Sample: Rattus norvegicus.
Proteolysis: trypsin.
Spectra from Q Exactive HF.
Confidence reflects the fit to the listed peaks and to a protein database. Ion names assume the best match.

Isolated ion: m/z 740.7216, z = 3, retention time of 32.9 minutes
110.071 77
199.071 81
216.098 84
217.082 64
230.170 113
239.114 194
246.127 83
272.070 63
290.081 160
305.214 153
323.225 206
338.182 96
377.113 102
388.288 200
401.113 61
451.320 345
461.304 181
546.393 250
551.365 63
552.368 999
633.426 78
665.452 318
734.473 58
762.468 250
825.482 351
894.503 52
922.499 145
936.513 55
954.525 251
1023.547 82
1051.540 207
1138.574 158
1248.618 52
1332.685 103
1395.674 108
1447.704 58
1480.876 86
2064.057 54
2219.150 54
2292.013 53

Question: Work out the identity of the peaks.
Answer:
199.071 SE-H2O internal
216.098 SQ internal
217.082 SE internal
272.070 EC(cam)-H2O internal
290.081 EC(cam) internal
305.214 intact tag
377.113 SEC(cam) internal
451.320 y1
546.393 b2
552.368 y2
633.426 b3
665.452 y3
734.473 a4
762.468 b4
825.482 y4
894.503 a5
922.499 b5
936.513 y5-H2O
954.525 y5
1023.547 a6
1051.540 b6
1138.574 b7
1248.618 b8-H2O
1395.674 b9

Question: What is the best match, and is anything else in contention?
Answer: LK(tmtpro)SEC(cam)ESQEC(cam)ITK(tmtpro) - near certain

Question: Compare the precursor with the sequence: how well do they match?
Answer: theoretical_mz=740.7214; error=+0.3 ppm.

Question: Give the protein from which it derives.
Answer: LanC like glutathione S-transferase 2 (Lancl2, A0ABK0LJ32), residues 229 to 241 (other genes whose proteins hold it: 1).